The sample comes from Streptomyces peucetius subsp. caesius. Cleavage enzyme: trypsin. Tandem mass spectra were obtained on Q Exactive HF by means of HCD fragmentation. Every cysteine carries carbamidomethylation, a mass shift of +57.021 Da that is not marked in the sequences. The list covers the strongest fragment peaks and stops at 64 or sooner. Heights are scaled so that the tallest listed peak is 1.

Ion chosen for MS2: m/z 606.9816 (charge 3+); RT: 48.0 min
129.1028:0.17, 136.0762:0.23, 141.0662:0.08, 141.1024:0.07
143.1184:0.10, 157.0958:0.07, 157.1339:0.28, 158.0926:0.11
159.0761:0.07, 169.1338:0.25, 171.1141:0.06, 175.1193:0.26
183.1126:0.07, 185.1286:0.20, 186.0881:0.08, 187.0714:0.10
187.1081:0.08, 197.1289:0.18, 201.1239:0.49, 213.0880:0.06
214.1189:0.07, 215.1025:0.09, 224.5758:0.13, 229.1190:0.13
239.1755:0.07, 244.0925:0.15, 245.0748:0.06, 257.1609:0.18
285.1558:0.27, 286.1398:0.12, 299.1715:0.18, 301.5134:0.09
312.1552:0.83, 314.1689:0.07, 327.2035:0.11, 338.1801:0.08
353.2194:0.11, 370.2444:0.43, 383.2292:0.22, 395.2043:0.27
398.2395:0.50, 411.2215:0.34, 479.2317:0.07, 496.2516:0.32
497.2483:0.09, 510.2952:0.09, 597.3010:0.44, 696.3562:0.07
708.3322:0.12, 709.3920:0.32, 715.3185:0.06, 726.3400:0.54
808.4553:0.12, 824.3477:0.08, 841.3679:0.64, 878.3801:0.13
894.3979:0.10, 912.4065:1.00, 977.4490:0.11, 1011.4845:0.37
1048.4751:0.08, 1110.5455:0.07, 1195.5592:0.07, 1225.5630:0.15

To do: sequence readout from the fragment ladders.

Precursor at m/z 606.9816 and 3+, hence neutral mass 1817.923 Da.

y fragments, read from the C-terminus, starting with one water and one proton (19.018):
y1 175.1193: +156.1015 = R
y2 338.1801: +163.0608 = Y
y3 395.2043: +57.0242 = G
y4 496.2516: +101.0473 = T
y5 597.3010: +101.0494 = T
y6 726.3400: +129.0390 = E
y7 841.3679: +115.0279 = D
y8 912.4065: +71.0386 = A
y9 1011.4845: +99.0780 = V
y10 1110.5455: +99.0610 = V
y11 1225.5630: +115.0175 = D
Step from the final y ion to the whole peptide (MH+): 593.37 = an unresolved gap

Starting from a proton (1.007), the b series reads from the N-terminus:
b2 185.1286: +184.1213 = possibly A + L/I (order not shown)
b 299.1715: +114.0429 = perhaps N, or G + G
b 398.2395: +99.0680 = V
b 709.3920: +311.1525 = an unresolved gap
b 808.4553: +99.0633 = V

Across the two ladders, b 398.2395 to the complement of y 1225.5630: 196.14 = possibly P + V (order not shown)

Sequence with mass gaps: [gap 184.1213][gap 114.0429]V[gap 196.14]DVVADETTGYR.

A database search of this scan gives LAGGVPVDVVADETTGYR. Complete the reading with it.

- LA: calculated 184.121, observed 184.1213
- GG: calculated 114.043, observed 114.0429
- PV: calculated 196.121, observed 196.14
The whole peptide comes to 1817.916 Da, against 1817.923 measured.

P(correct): 99%
Interpreted peaks: 129.1028 = int. GV-CO; 136.0762 = immonium Y; 141.0662 = int. TG-H2O; 143.1184 = int. VA-CO; 157.0958 = int. GV; 157.1339 = a2; 158.0926 = y1-NH3; 159.0761 = int. TG; 169.1338 = int. VP-CO; 171.1141 = int. VA; 175.1193 = y1; 185.1286 = b2; 186.0881 = int. AGG; 187.0714 = int. AD; 187.1081 = int. VD-CO; 197.1289 = int. VP; 214.1189 = int. GGV; 215.1025 = int. VD; 245.0748 = int. DE; 285.1558 = int. AGGV; 286.1398 = int. VAD; 299.1715 = b4; 312.1552 = int. PVD; 314.1689 = int. VDV; 338.1801 = y2; 353.2194 = int. GVPV; 370.2444 = a5; 395.2043 = y3; 398.2395 = b5; 411.2215 = int. VPVD; 496.2516 = y4; 510.2952 = int. PVDVV; 597.3010 = y5; 708.3322 = y6-H2O; 709.3920 = b8; 726.3400 = y6; 808.4553 = b9; 824.3477 = y7-NH3; 841.3679 = y7; 894.3979 = y8-H2O; 912.4065 = y8; 1011.4845 = y9; 1110.5455 = y10; 1225.5630 = y11